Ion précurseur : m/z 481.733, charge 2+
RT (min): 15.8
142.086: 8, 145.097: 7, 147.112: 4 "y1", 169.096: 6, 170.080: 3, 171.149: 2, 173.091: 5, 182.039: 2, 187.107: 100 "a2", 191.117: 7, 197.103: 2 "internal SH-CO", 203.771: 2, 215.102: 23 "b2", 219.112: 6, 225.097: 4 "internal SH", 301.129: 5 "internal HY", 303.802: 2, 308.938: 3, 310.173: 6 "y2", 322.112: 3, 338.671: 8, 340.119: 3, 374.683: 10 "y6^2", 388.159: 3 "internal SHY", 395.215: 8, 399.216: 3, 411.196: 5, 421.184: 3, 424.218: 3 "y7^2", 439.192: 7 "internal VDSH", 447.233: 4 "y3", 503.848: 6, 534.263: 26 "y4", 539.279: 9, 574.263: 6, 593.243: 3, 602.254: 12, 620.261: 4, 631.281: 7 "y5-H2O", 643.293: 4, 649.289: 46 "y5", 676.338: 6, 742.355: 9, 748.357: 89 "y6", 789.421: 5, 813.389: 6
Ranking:
1. DVVDSHYK (almost certain)
Mods: none | Elemental formula: C42H63N11O15 | Calculated mass: 961.4505 Da | Share of listed intensity explained: 69% | Bond coverage: 7 of 7 | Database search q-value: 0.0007 | Measured neutral mass: 961.451 Da | Order not fixed by the main ion series: none

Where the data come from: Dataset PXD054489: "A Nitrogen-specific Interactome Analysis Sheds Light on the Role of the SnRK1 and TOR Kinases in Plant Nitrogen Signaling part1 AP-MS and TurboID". Organism: Arabidopsis thaliana. Recorded for this sample: strain: PSB-D cell culture; material: cell suspension culture cells. enzyme=trypsin. The data come from Q Exactive.